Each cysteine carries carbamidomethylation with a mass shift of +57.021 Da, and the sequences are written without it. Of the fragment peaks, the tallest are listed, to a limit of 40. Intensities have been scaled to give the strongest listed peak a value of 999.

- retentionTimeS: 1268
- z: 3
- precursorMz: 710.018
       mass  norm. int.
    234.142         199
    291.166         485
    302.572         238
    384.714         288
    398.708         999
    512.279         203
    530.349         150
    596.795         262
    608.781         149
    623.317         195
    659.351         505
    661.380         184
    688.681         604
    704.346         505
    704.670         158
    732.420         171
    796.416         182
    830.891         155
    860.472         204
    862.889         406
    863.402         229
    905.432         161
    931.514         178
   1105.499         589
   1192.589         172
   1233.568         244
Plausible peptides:
- M[+15.9949]REILHVQGGQCGNQIGSK | very likely, 90%
Chemical formula: C86H146N30O29S2
Calculated monoisotopic mass: 2127.0313 Da
Stretches of unproven order: M1-L5, G9-Q11, C12-Q15, S18-K19
Annotated peaks:
234.14,y2+
291.17,y3+
398.71,b6++
512.28,b8++
608.78,y12-NH3++
659.35,b5+
688.68,p-CH4SO+++
704.35,p-NH3+++
796.42,b6+
862.89,b15++
863.40,y8+
1105.50,y11+
1233.57,y12+

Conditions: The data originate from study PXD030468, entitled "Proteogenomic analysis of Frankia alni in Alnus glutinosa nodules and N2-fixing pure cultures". Sample conditions: organism: Frankia alni; strain: ACN14a. Proteolytic enzyme: trypsin. Acquisition was done on Q Exactive HF.